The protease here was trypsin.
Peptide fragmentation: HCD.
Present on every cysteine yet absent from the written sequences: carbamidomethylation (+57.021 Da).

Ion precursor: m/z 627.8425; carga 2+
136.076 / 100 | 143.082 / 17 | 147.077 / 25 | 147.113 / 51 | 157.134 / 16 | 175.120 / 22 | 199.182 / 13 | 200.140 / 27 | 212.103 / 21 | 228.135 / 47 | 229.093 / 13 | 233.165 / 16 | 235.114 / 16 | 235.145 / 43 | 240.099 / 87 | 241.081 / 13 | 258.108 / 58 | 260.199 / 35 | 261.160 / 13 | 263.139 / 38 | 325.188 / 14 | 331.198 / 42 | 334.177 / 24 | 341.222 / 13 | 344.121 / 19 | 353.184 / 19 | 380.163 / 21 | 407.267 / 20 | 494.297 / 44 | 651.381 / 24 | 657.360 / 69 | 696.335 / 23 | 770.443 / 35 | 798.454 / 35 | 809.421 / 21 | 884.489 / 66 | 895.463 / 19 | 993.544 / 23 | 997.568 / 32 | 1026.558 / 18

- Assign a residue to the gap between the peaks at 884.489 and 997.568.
  Measured gap 113.079 versus residue mass 113.084: a match to leucine or isoleucine (L/I).

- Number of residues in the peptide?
  Number of residues: 10.

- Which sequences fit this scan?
  EQINIYSFIK - confident

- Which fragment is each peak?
  136.076 (immonium Y) | 240.099 (b2-H2O) | 657.360 (y5) | 884.489 (y7) | 258.108 (b2) | 147.113 (y1) | 228.135 (internal-IN) | 494.297 (y4) | 770.443 (y6) | 260.199 (y2) | 997.568 (y8) | 200.140 (internal-IN-CO) | 407.267 (y3) | 353.184 (b3-H2O) | 233.165 (internal-FI-CO) | 241.081 (b2-NH3) | 261.160 (internal-FI)
Likely also present: NNDLFSIYLR, 2+, precursor 627.83. Ions: 175.120 (y1) | 229.093 (b2) | 344.121 (b3) | 651.381 (y5) | 798.454 (y6) | 1026.558 (y8)